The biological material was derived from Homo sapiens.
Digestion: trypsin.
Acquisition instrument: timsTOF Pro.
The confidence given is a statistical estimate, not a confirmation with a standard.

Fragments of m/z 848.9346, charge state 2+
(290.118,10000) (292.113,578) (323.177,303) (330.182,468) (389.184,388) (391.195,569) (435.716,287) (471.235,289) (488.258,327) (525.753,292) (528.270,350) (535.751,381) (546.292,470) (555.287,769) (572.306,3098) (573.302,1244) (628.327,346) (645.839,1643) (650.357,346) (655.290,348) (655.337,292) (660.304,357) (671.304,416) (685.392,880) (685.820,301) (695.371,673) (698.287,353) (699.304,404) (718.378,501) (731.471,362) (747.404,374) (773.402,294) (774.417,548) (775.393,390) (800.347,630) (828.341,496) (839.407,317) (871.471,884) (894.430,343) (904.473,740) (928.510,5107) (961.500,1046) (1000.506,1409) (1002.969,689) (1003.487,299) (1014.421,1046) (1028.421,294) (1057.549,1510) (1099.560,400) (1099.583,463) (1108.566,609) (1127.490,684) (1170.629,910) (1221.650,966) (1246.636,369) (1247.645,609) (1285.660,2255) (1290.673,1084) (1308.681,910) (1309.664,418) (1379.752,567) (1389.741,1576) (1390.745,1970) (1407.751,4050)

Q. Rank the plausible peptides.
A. GLYGIKDDVFLSVPC[Propionamide] (0.99)

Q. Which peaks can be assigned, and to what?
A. y2 (290.12), y3 (389.18), b4 (391.20), b12-H2O++ (645.84), b13-H2O++ (695.37), b7 (747.40), b9 (961.50), b10 (1108.57), b11 (1221.65), b12-H2O (1290.67), b12 (1308.68), a13 (1379.75), b13-H2O (1389.74), b13-H2O isotope (1390.75), b13 (1407.75)

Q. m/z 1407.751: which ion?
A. Peak at m/z 1407.751, assigned b13: the first 13 residues (GLYGIKDDVFLSV), charge 1+.

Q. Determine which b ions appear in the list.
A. b4, b7, b9, b10, b11, b12 and b13.